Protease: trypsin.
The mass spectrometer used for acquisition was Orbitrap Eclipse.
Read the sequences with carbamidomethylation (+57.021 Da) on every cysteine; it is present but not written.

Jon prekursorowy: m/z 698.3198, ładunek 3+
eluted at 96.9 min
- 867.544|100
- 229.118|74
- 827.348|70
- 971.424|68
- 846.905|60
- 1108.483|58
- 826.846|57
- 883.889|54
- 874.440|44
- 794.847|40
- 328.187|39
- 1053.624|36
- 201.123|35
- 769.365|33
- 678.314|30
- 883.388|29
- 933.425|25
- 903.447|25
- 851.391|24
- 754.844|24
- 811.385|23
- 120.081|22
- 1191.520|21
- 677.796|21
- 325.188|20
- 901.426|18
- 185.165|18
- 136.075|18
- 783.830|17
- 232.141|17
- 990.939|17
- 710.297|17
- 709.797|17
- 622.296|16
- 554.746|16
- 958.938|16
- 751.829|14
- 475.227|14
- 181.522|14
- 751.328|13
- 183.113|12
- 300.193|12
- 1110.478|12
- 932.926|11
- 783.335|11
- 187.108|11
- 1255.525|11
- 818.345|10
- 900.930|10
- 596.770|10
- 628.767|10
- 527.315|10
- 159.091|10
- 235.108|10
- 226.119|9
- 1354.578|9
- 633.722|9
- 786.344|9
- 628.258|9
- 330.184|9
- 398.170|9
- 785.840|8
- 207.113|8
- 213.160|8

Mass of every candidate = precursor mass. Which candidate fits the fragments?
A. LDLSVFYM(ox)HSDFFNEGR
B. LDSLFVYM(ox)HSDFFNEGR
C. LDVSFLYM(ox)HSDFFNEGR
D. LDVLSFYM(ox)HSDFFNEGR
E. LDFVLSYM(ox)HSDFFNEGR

D fits best.

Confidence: 99%
Assigned peaks:
120.081,imm. F
136.075,imm. Y
201.123,a2
229.118,b2
232.141,y2
300.193,a3
328.187,b3
398.170,int SFY
475.227,y4
554.746,y9²⁺
622.296,y5
628.258,y10²⁺
677.796,y11-CH4SO²⁺
709.797,y11²⁺
710.297,y11²⁺ iso1
751.328,y12-CH4SO²⁺
751.829,y12-CH4SO²⁺ iso1
769.365,y6
783.335,y12²⁺
783.830,y12²⁺ iso1
794.847,y13-CH4SO²⁺
826.846,y13²⁺
827.348,y13²⁺ iso1
851.391,y14-CH4SO²⁺
883.388,y14²⁺
883.889,y14²⁺ iso1
932.926,y15²⁺
933.425,y15²⁺ iso1
971.424,y8
1108.483,y9
1191.520,y10-CH4SO
1255.525,y10
1354.578,y11-CH4SO